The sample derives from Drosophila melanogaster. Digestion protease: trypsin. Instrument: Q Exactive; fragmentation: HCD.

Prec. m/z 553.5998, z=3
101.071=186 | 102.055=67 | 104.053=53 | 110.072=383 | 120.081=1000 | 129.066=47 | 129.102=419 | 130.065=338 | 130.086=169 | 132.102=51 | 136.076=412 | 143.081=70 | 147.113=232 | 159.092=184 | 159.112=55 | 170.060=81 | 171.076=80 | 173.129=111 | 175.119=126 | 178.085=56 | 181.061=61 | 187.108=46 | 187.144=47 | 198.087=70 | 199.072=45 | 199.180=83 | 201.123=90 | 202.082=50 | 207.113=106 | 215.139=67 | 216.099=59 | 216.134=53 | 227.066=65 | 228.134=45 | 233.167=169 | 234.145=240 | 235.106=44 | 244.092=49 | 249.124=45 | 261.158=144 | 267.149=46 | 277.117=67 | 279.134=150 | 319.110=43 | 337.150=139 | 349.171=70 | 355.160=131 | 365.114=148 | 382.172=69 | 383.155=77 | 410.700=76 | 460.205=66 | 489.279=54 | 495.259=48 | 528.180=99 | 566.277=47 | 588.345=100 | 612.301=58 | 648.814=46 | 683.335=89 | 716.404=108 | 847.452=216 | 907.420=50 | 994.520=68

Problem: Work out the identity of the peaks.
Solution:
101.071: a1
102.055: imm E
110.072: imm H
120.081: imm F
129.102: y1-H2O
130.086: y1-NH3
136.076: imm Y
147.113: y1
173.129: int(LS-CO)
187.108: y2-NH3
198.087: b2-H2O
199.072: b2-NH3
201.123: int(LS)
207.113: int(SF-CO)
216.099: b2
235.106: int(SF)
249.124: int(FE-CO)
261.158: y3
277.117: int(FE)
410.700: y8 2+
566.277: y11-H2O 2+
612.301: y6
648.814: y12 2+
683.335: y7
907.420: y9

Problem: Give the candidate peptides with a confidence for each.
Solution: QSFFELSHASTYGGK
Chance of being right: 0.99
Other candidates: none close

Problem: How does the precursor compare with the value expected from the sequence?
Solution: With a calculated m/z of 553.5985, the error comes to +2.4 ppm.

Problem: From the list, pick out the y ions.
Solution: y1, y3, y6, y7, y8, y9 and y12.

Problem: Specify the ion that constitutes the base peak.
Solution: The peak at m/z 120.081 is the ion imm F, which here means the immonium ion of phenylalanine.

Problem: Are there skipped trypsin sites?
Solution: No, none.